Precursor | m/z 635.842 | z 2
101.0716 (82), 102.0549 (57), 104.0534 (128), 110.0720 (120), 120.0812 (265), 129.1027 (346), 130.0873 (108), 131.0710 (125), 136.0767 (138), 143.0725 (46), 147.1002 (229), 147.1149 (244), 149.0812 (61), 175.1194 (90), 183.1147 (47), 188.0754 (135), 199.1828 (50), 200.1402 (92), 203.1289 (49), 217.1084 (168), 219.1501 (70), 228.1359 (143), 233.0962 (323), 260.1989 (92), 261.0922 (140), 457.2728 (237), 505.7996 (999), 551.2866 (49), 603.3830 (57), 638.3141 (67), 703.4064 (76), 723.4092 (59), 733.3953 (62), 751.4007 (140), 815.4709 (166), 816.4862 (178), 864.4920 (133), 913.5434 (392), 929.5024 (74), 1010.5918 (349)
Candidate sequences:
- MEPPLNESLLK [99%]
Modifications: none | Calculated monoisotopic mass: 1269.6639 Da | Explained intensity: 63% | Taxon: Saccharomyces cerevisiae | Neutral mass: 1269.669 Da | Order not shown by the fragments: M1-E2, N6-L9
Interpreted peaks: 102.0549 [E immonium]; 104.0534 [M immonium]; 129.1027 [y1-H2O]; 130.0873 [y1-NH3]; 147.1149 [y1]; 200.1402 [LN-CO internal]; 228.1359 [LN internal]; 233.0962 [a2]; 260.1989 [y2]; 261.0922 [b2]; 457.2728 [y8²⁺]; 505.7996 [y9²⁺]; 551.2866 [PPLNE internal]; 638.3141 [PPLNES internal]; 703.4064 [y6]; 816.4862 [y7]; 913.5434 [y8]; 1010.5918 [y9]

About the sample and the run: This one is from Saccharomyces cerevisiae. enzyme=trypsin. Fragmented by HCD.